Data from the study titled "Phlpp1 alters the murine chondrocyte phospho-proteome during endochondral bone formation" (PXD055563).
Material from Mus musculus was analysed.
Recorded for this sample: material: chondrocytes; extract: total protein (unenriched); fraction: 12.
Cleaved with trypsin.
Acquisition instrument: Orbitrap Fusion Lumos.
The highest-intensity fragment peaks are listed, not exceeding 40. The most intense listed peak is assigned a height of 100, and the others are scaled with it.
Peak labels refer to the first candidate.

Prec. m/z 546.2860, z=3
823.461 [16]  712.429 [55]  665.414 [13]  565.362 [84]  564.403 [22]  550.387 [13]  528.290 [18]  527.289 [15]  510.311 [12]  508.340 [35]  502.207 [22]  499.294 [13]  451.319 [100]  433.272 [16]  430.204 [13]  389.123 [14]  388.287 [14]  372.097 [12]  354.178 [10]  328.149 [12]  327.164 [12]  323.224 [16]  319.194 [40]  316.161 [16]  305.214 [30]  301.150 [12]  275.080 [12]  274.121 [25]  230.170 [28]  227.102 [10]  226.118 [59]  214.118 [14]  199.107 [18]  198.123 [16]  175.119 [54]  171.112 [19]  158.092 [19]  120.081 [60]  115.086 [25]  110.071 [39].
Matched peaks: 451.319 y1, 508.340 y2, 565.362 y3, 712.429 y4, 274.121 b2, 502.207 b4, 823.461 y5-NH3, 327.164 int(TPQ), 389.123 int(C[+57.0215]NN), 430.204 int(PQFG), 120.081 immonium F, 305.214 intact tag
Assignment: LC[+57.0215]NNPTPQFGGK[+304.2071]
Estimated probability: 0.99
Other possibilities: none
Calculated mass: 1635.8364 Da; Mass error: -0.1 ppm; Share of listed intensity explained: 45%; From protein: Thrombospondin-1 (Thbs1, P35441); Residues: 518-529; Protein's organism: Mus musculus; Residues the ladder does not order: L1-C2, P5-Q8